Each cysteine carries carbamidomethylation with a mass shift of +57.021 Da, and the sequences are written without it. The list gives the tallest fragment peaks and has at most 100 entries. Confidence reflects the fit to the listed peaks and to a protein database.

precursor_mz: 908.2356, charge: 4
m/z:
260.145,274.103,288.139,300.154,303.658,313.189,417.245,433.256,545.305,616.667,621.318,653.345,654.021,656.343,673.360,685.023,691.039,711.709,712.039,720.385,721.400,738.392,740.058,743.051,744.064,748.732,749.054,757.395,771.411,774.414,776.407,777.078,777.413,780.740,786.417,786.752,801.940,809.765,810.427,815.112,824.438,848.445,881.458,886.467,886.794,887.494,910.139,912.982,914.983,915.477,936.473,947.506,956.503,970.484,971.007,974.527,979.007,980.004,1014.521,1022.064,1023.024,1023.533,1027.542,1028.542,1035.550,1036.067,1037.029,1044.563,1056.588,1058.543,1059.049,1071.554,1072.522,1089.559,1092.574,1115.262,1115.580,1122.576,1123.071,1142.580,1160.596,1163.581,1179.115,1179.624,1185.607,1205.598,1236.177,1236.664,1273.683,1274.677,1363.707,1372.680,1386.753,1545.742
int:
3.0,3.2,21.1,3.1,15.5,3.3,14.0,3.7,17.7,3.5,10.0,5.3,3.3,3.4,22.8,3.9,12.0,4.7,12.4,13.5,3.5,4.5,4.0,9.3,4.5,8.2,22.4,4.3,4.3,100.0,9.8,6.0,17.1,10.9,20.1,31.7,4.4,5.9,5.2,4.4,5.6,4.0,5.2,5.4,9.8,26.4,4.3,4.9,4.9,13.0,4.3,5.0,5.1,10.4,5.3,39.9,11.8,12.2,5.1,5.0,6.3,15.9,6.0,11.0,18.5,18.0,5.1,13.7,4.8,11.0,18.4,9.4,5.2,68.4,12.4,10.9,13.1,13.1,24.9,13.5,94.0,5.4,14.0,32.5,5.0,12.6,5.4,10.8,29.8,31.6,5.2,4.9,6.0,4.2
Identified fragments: 417.245 y3; 545.305 y4; 673.360 y5; 774.414 y6; 887.494 y7; 974.527 y8; 1089.559 y9; 1160.596 y10; 1273.683 y11; 1386.753 y12; 1014.521 y18++; 771.411 y20+++; 288.139 b3; 621.318 b6; 720.385 b7; 947.506 b9; 1205.598 b11; 801.940 b14++; 914.983 b16++; 1023.024 b18++; 1058.543 b19++; 1122.576 b20++; 748.732 b20+++; 1179.115 b21++; 786.417 b21+++; 656.343 y5-NH3; 757.395 y6-NH3; 956.503 y8-H2O; 1071.554 y9-H2O; 1072.522 y9-NH3; 1142.580 y10-H2O; 1363.707 b25-NH3++; 260.145 a3; 274.103 internal-ADS; 300.154 internal-IAD; 313.189 internal-AQL; 433.256 internal-VPVH; 786.752 b21+++ iso1; 1059.049 b19++ iso1; 1123.071 b20++ iso1; 1179.624 b21++ iso1; 1274.677 y11 iso1
Plausible peptides:
#1 MGVPVHVNIEEIRKPETDAQLIADSITQQLER - 99%
Chemical formula: C156H261N45O52S | Share of listed intensity explained: 64% | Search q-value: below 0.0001 | Precursor neutral mass: 3628.913 Da | Residues the ladder does not order: M1-V3, P4-H6, N8-I9, R13-K14, P15-E16, T17-D18, L30-R32

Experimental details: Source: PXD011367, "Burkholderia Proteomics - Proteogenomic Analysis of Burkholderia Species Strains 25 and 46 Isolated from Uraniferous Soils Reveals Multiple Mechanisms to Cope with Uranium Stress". Organism(s): Burkholderia sp. H5.7(2011). Experimental condition: strain: SRS-46; genome: SAMN08567954; material: cells; treatment: untreated (no uranium); dose: 0 µM uranium; time: 1 day; medium: 4 M medium with 0.04% yeast extract. The protease here was trypsin. Instrument for these spectra: Q Exactive.